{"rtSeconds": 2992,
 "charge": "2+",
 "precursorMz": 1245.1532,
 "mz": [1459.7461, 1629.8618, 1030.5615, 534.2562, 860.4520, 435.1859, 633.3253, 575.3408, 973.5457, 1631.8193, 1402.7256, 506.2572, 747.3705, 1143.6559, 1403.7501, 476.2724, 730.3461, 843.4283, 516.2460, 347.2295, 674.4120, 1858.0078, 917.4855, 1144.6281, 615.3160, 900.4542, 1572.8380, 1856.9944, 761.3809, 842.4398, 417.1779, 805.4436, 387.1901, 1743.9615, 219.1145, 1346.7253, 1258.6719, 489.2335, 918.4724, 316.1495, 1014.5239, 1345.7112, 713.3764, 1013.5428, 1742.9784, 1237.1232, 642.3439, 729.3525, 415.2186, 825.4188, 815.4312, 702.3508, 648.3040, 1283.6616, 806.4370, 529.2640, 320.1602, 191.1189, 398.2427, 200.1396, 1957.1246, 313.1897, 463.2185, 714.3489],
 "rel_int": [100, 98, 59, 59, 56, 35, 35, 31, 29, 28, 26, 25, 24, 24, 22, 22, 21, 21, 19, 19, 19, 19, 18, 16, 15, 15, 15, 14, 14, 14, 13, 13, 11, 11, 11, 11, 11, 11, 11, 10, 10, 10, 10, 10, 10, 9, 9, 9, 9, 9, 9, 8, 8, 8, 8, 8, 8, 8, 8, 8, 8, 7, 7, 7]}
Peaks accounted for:
ion	m/z
y3 +SLK	347.2295
y4 +E	476.2724
y5 +V	575.3408
y6 +V	674.4120
y7 +M	805.4436
y9 +PA	973.5457
y11 +LG	1143.6559
y12 +D	1258.6719
y13 +S	1345.7112
y14 +G	1402.7256
y16 +IG	1572.8380
y17 +G	1629.8618
y17++	815.4312
y19 +NI	1856.9944
b2 +AF	219.1145
b3 +T	320.1602
b4 +D	435.1859
b5 +V	534.2562
b6 +V	633.3253
b7 +N	747.3705
b8 +I	860.4520
b9 +G	917.4855
b10 +I	1030.5615
b15	1459.7461
y17-H2O++	806.4370
b4-H2O	417.1779
b5-H2O	516.2460
b6-H2O	615.3160
b7-H2O	729.3525
b7-NH3	730.3461
b8-H2O	842.4398
b8-NH3	843.4283
b9-NH3	900.4542
b10-NH3	1013.5428
a2	191.1189
int(VVN)	313.1897
int(TDV)	316.1495
int(NIGI)	398.2427
int(TDVV)	415.2186
int(FTDV)	463.2185
y13 isotope	1346.7253
y19 isotope	1858.0078
Plausible peptides:
1. AFTDVVNIGIGGSDLGPAMVVESLK (confidence 0.99)
Matched intensity: 79% | Bond coverage: 20 of 24 | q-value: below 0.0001 | Protein match: Glucose-6-phosphate isomerase (pgi, F0REV5) | Position in protein: 147-171 | Residues the ladder does not order: A1-F2, P17-A18, S23-K25

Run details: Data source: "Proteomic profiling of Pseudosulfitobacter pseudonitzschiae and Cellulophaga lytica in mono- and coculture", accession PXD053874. The study's record names Cellulophaga lytica and Pseudosulfitobacter pseudonitzschiae. Sample details: material: cells from agar colonies; medium: RMAR agar (1.2% agar). Digestion: trypsin. For these measurements the instrument was Orbitrap Exploris 480 and fragmentation was done by HCD.